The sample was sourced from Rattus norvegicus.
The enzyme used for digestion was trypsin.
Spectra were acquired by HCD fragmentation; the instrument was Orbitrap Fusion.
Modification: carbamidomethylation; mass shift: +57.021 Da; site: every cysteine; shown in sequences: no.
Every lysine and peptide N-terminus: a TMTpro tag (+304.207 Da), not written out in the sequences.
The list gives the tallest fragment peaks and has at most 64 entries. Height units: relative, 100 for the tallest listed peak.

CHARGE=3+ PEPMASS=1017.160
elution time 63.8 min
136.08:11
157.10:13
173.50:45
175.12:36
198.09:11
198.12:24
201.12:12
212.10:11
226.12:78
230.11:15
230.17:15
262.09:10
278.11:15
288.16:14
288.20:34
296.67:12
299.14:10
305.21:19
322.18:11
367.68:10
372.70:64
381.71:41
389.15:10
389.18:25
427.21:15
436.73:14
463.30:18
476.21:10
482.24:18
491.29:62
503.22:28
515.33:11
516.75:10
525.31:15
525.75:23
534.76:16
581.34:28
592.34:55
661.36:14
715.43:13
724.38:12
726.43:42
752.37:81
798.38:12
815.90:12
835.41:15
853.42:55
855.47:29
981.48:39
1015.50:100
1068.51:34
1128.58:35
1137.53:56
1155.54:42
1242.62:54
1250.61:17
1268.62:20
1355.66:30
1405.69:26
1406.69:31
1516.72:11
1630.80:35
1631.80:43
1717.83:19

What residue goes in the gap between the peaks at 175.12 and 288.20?
Observed 113.08, residue mass 113.08, matched to leucine or isoleucine (L/I).

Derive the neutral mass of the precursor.
The value is 3048.458 Da, the product of (m/z − 1.00728) and 3.

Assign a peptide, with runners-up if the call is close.
WTCTQSSISPQYNICEQM(ox)VQIR
Confidence in the match: probable, 90%
Could also be: none

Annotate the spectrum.
175.12 → y(1)
288.20 → y(2)
515.33 → y(4)
491.29 → b(1)
592.34 → b(2)
752.37 → b(3)
853.42 → b(4)
981.48 → b(5)
1068.51 → b(6)
1155.54 → b(7)
1268.62 → b(8)
1355.66 → b(9)
726.43 → y(6)-CH4SO
855.47 → y(7)-CH4SO
1015.50 → y(8)-CH4SO
1128.58 → y(9)-CH4SO
1242.62 → y(10)-CH4SO
1405.69 → y(11)-CH4SO
1630.80 → y(13)-CH4SO
1717.83 → y(14)-CH4SO
835.41 → b(4)-H2O
1137.53 → b(7)-H2O
1250.61 → b(8)-H2O
463.30 → a(1)
724.38 → a(3)
288.16 → SSI internal
389.18 → PQY internal
476.21 → SPQY internal
503.22 → PQYN internal
136.08 → Y immonium
305.21 → tag ion
1406.69 → y(11)-CH4SO M+1
1631.80 → y(13)-CH4SO M+1

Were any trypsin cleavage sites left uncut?
No.

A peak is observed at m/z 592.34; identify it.
The ion at m/z 592.34 is b(2), corresponding to the first 2 residues (WT), charge 1+.